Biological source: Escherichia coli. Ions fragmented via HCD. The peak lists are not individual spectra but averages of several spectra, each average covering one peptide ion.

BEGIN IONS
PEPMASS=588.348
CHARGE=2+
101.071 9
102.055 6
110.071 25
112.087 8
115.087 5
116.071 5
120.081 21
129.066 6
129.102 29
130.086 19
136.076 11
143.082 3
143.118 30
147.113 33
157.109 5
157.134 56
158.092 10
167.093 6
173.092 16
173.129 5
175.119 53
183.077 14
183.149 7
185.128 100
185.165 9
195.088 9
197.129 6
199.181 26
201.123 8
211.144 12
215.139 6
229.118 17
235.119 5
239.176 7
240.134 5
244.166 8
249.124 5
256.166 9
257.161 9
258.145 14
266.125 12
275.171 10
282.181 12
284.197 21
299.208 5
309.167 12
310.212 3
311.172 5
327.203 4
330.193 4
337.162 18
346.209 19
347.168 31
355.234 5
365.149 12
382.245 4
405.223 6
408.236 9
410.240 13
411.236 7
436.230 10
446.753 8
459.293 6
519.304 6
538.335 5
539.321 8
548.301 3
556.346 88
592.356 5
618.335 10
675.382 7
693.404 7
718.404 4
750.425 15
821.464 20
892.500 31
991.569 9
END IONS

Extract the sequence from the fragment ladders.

The precursor at m/z 588.348, charge 2+, has a neutral mass of 1174.681 Da.

Stepping through the y ions from the C-terminus, beginning from water plus a proton (19.018):
y1 147.113: +128.095 = K
y2 275.171: +128.058 = Q
y3 346.209: +71.038 = A
y4 459.293: +113.084 = L/I
y5 556.346: +97.053 = P
y6 693.404: +137.058 = H
y7 750.425: +57.021 = G
y8 821.464: +71.039 = A
y9 892.500: +71.036 = A
y10 991.569: +99.069 = V
Difference between MH+ and the last y ion: 184.12 = a gap (could be A + L/I, in either order)

b ladder as read from the N-terminus, with a proton (1.007) as the base:
b2 185.128: +184.121 = a gap (could be A + L/I, in either order)
b3 284.197: +99.069 = V
b4 355.234: +71.037 = A

From these steps alone: [184.121]VAAGHPLAQK. L = Leu or Ile.

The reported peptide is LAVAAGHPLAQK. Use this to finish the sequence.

184.121 = LA (calculated 184.121)
Its calculated mass is 1174.682 Da, and the precursor gives 1174.681.

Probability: 99%
Peak assignments:
147.113: y1
275.171: y2
346.209: y3
459.293: y4
556.346: y5
693.404: y6
750.425: y7
821.464: y8
411.236: y8 2+
892.500: y9
446.753: y9 2+
991.569: y10
185.128: b2
284.197: b3
355.234: b4
129.102: y1-H2O
130.086: y1-NH3
257.161: y2-H2O
258.145: y2-NH3
539.321: y5-NH3
157.134: a2
115.087: int AA-CO
129.066: int AG
143.082: int AA
167.093: int GH-CO
183.149: int PL-CO
195.088: int GH
211.144: int PL
235.119: int HP
266.125: int AGH
282.181: int PLA
337.162: int AAGH
405.223: int GHPL
410.240: int PLAQ
101.071: immonium Q
110.071: immonium H